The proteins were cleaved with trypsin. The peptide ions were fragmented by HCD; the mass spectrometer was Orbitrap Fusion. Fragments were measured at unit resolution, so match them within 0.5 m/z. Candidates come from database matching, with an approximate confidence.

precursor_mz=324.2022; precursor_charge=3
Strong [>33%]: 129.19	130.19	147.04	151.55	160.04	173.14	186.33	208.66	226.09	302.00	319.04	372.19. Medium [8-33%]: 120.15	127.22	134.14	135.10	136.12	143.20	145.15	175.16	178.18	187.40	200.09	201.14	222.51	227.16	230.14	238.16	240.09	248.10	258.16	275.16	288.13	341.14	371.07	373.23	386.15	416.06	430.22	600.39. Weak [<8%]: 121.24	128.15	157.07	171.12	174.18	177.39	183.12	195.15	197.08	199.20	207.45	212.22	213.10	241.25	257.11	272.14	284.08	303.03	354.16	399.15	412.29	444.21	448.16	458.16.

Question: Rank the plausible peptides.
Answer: LSGLLDPKK [0.99]

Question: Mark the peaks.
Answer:
* 173.14 = a2
* 372.19 = y3
* 147.04 = y1
* 186.33 = b4++
* 201.14 = b2
* 258.16 = b3
* 240.09 = b3-H2O
* 373.23 = y3 isotope
* 371.07 = b4
* 275.16 = y2
* 230.14 = a3
* 600.39 = y5
* 386.15 = y7++
* 183.12 = b2-H2O

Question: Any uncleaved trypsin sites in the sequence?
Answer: 1: after K8.

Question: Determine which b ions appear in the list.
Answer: b2, b3 and b4.